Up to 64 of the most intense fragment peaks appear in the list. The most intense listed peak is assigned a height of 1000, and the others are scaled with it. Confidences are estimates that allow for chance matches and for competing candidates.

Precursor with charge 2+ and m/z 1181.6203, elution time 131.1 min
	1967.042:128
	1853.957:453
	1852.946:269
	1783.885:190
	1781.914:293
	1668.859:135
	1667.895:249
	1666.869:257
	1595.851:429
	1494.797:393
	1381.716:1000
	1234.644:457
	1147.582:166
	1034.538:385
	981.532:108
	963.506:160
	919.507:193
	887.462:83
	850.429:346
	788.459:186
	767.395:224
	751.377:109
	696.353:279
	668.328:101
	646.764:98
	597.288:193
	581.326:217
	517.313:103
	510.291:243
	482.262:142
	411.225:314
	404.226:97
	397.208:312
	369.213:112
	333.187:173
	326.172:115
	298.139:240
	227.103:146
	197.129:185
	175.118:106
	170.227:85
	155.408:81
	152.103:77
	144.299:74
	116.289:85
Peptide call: VPEALADATIFSLDMGTLLAGTR
Reliability: 99%
Alternative assignments: n/a
Chemical formula: C104H172N26O34S; Precursor error: +0.4 ppm; Share of listed intensity explained: 83%; Backbone bonds with an ion: 17 of 22
Ions assigned: {"175.118": "y1", "197.129": "b2", "227.103": "int. PE", "298.139": "int. PEA", "326.172": "b3", "333.187": "y3", "369.213": "a4", "397.208": "b4", "404.226": "y4", "411.225": "int. PEAL", "482.262": "int. PEALA", "510.291": "b5", "517.313": "y5", "581.326": "b6", "597.288": "int. PEALAD", "696.353": "b7", "767.395": "b8", "788.459": "y8", "850.429": "b9-H2O", "919.507": "y9", "963.506": "b10-H2O", "981.532": "b10", "1034.538": "y10", "1234.644": "y12", "1381.716": "y13", "1494.797": "y14", "1595.851": "y15", "1666.869": "y16", "1781.914": "y17", "1852.946": "y18", "1853.957": "y18 13C"}

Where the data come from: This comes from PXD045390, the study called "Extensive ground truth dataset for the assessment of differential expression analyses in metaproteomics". Enzymatic digestion was performed using trypsin. Instrument and fragmentation method: Orbitrap Exploris 480, HCD.